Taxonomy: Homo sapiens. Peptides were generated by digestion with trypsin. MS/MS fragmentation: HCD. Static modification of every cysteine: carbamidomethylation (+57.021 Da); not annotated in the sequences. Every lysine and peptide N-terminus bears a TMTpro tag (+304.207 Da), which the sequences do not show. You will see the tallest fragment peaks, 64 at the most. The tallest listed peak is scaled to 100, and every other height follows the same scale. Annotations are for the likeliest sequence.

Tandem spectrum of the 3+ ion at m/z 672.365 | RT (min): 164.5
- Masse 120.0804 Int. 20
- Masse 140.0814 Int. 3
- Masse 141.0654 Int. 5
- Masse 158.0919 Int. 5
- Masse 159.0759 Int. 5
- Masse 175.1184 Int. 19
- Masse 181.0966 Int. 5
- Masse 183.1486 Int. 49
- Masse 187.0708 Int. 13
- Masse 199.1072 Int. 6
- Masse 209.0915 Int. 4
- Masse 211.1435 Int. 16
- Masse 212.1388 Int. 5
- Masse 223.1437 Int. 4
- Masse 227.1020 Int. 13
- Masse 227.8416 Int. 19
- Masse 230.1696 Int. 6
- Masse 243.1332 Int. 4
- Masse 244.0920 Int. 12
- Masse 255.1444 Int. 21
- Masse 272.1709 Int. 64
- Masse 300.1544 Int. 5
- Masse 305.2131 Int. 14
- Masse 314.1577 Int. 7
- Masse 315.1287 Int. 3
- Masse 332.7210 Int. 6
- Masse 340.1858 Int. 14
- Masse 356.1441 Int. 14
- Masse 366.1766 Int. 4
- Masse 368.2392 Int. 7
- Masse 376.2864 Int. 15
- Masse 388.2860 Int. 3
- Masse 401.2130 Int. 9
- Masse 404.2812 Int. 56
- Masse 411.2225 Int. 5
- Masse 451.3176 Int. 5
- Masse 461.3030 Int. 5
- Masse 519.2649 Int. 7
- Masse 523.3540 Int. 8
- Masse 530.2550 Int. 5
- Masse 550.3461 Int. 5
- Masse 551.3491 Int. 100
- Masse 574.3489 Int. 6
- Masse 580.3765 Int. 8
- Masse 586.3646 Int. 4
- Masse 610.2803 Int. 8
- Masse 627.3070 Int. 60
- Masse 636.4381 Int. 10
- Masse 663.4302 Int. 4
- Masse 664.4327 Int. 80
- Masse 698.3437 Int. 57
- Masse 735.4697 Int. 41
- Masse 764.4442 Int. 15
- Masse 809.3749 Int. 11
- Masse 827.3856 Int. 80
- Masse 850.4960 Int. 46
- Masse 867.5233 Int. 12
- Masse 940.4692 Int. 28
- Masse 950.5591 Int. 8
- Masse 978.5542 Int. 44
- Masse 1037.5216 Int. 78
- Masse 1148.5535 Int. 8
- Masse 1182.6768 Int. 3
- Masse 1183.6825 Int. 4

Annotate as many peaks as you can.
175.12 -> y1 | 272.17 -> y2 | 401.21 -> y3 | 530.26 -> y4 | 627.31 -> y5 | 314.16 -> y5^2 | 698.34 -> y6 | 827.39 -> y7 | 940.47 -> y8 | 1037.52 -> y9 | 519.26 -> y9^2 | 404.28 -> b1 | 551.35 -> b2 | 664.43 -> b3 | 735.47 -> b4 | 850.50 -> b5 | 978.55 -> b6 | 158.09 -> y1-17 | 255.14 -> y2-17 | 610.28 -> y5-17 | 809.37 -> y7-18 | 1148.55 -> y10-17 | 376.29 -> a1 | 523.35 -> a2 | 636.44 -> a3 | 950.56 -> a6 | 159.08 -> internal-AD-28 | 183.15 -> internal-PI-28 | 187.07 -> internal-AD | 199.11 -> internal-PE-28 | 209.09 -> internal-PE-18 | 211.14 -> internal-PI | 227.10 -> internal-PE | 243.13 -> internal-IE | 244.09 -> internal-DQ | 300.15 -> internal-LAD | 315.13 -> internal-ADQ | 340.19 -> internal-PIE | 356.14 -> internal-PEE | 411.22 -> internal-PIEA | 120.08 -> imm F | 305.21 -> whole tag

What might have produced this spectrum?
1) VFLADQPIEAPEEPR, 0.99

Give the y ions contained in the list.
y1, y2, y3, y4, y5, y6, y7, y8 and y9.

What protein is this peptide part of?
Utrophin (UTRN, P46939), residues 2625 to 2639.

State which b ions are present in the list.
b1, b2, b3, b4, b5 and b6.

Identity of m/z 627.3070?
At m/z 627.3070 the ion is y5, which denotes the last 5 residues (PEEPR), charge 1+.